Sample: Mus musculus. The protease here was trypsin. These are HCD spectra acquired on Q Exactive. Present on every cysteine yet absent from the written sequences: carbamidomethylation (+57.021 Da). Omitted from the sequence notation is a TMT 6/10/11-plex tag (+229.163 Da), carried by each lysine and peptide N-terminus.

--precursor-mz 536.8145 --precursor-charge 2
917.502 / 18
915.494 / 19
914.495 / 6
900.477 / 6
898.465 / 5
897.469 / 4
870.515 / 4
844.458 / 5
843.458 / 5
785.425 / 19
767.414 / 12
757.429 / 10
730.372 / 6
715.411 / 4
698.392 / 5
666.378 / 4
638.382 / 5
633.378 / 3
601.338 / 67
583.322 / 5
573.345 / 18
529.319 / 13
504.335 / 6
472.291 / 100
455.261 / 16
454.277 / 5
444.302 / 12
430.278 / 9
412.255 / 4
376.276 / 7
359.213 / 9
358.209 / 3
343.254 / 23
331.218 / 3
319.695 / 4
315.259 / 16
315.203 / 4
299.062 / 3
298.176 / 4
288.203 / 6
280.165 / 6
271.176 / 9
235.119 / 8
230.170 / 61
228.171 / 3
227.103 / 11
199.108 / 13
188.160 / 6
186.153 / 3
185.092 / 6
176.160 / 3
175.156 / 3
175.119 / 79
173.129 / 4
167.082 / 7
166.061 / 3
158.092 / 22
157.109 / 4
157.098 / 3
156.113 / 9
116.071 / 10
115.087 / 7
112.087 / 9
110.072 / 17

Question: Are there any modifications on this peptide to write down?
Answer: No, none.

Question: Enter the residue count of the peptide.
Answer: 7 amino acid residues.

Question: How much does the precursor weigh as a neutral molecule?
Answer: The neutral mass is 1071.614 Da, from (m/z − 1.00728) × 2.

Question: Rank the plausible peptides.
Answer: LEEPSLR 99%

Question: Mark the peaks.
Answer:
112.09 → R-17 immonium
157.10 → internal-PS-28
157.11 → y1-18
158.09 → y1-17
167.08 → internal-PS-18
175.12 → y1
185.09 → internal-PS
199.11 → internal-EP-28
227.10 → internal-EP
230.17 → whole tag
271.18 → y2-17
280.17 → internal-PSL-18
288.20 → y2
298.18 → internal-PSL
315.26 → a1
343.25 → b1
358.21 → y3-17
444.30 → a2
454.28 → y4-18
455.26 → y4-17
573.35 → a3
601.34 → b3
698.39 → b4
730.37 → y6
757.43 → a5
767.41 → b5-18
785.43 → b5